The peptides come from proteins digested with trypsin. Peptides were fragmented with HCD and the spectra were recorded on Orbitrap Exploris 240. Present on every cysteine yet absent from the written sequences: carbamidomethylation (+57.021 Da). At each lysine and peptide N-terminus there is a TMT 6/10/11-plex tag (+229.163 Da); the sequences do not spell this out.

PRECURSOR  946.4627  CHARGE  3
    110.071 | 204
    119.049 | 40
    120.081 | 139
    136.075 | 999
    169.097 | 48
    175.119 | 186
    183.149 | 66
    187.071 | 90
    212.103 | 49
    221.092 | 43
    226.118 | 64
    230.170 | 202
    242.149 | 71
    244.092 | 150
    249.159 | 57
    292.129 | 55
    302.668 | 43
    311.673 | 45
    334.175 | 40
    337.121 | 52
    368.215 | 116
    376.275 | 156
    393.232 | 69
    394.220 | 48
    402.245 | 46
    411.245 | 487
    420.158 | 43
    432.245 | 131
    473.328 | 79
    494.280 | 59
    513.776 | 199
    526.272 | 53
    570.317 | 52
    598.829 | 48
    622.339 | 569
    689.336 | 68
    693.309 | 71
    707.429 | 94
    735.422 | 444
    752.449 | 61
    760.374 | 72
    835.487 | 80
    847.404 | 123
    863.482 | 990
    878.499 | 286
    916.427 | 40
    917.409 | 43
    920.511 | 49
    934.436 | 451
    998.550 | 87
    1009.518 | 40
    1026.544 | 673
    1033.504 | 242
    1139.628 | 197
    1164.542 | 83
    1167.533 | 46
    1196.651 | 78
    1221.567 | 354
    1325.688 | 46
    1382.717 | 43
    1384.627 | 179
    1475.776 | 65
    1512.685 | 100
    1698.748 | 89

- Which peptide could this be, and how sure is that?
  #1 YTQLQYIGEGAYGMVSSAYDHVR: 99%

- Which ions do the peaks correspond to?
  175.119,y1 +R
411.245,y3 +HV
526.272,y4 +D
689.336,y5 +Y
760.374,y6 +A
847.404,y7 +S
934.436,y8 +S
1033.504,y9 +V
1164.542,y10 +M
1221.567,y11 +G
1384.627,y12 +Y
1512.685,y14 +GA
1698.748,y16 +GE
393.232,b1 +Y
494.280,b2 +T
622.339,b3 +Q
735.422,b4 +L
863.482,b5 +Q
1026.544,b6 +Y
1139.628,b7 +I
1196.651,b8 +G
1325.688,b9 +E
1382.717,b10 +G
394.220,y3-17
916.427,y8-18
917.409,y8-17
1009.518,b6-17
707.429,a4
835.487,a5
998.550,a6
187.071,int(GE)
221.092,int(YG)
242.149,int(QL)
244.092,int(GEG)
292.129,int(QY)
334.175,int(YIG)
110.071,imm(H)
136.075,imm(Y)
230.170,intact tag

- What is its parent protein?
  Mitogen-activated protein kinase 3 (Mapk3, Q63844), residues 43 to 65.

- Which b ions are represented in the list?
  b1, b2, b3, b4, b5, b6, b7, b8, b9 and b10.